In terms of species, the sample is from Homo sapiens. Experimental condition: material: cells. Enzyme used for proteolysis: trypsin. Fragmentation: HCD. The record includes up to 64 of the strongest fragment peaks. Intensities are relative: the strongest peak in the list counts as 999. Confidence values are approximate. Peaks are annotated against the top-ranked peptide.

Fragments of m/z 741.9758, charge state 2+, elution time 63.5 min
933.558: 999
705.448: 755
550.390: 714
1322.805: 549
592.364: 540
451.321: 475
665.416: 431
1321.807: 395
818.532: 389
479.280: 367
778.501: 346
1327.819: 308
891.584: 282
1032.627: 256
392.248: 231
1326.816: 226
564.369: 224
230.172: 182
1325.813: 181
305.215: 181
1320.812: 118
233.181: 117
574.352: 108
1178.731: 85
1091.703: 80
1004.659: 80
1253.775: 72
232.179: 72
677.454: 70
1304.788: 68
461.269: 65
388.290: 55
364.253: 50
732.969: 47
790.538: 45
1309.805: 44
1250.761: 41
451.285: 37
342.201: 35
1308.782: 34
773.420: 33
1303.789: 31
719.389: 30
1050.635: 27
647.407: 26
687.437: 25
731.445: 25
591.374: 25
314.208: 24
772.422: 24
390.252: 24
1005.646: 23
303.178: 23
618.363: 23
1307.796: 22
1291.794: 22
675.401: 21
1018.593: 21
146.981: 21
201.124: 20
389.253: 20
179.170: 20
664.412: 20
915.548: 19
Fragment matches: 451.321: y1 +K(tmtpro), 550.390: y2 +V, 665.416: y3 +D, 778.501: y4 +L, 891.584: y5 +L, 1091.703: y7 +SI, 392.248: b1 +(tmtpro)-S, 479.280: b2 +S, 592.364: b3 +I, 705.448: b4 +L, 818.532: b5 +L, 933.558: b6 +D, 1032.627: b7 +V, 647.407: y3-H2O, 461.269: b2-H2O, 574.352: b3-H2O, 687.437: b4-H2O, 915.548: b6-H2O, 364.253: a1, 451.285: a2, 564.369: a3, 677.454: a4, 790.538: a5, 732.969: parent-H2O²⁺, 201.124: int. SI, 314.208: int. SIL, 342.201: int. LLD, 305.215: intact tag
Candidate: (tmtpro)-SSILLDVK(tmtpro)
Confidence: 99%
Modifications: a TMTpro tag on the N-terminus and a TMTpro tag on K8 | Theoretical neutral mass: 1481.9314 Da | Explained intensity: 69% | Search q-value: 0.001 | Order not fixed by the main ion series: none